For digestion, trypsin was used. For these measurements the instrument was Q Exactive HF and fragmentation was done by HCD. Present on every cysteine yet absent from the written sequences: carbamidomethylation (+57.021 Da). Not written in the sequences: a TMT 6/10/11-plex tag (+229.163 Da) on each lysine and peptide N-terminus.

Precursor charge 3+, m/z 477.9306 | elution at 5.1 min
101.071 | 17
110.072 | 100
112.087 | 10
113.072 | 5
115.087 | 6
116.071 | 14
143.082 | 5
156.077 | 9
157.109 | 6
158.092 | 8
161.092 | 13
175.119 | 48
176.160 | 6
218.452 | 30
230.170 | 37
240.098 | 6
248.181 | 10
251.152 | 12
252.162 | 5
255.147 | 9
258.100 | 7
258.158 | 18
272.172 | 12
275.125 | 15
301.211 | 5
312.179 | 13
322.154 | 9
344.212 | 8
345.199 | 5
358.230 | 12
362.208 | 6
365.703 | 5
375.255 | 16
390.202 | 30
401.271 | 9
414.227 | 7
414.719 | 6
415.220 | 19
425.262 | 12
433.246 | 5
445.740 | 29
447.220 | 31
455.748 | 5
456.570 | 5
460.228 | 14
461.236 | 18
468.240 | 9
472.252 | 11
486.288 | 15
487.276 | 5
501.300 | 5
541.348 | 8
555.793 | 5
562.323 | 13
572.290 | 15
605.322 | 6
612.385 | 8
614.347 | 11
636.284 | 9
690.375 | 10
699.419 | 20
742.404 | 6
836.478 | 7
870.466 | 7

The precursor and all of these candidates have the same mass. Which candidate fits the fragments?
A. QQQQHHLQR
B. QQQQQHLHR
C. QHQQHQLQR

The answer is B, QQQQQHLHR. Match counts for b and y ions: 6 for A, 10 for B and 3 for C.

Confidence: 99%
Identified fragments: 175.119 is y_1, 312.179 is y_2, 425.262 is y_3, 562.323 is y_4, 690.375 is y_5, 358.230 is b_1, 486.288 is b_2, 614.347 is b_3, 742.404 is b_4, 870.466 is b_5, 157.109 is y_1-H2O, 158.092 is y_1-NH3, 472.252 is precursor-NH3^3, 101.071 is imm Q, 110.072 is imm H, 112.087 is imm R-NH3, 230.170 is whole tag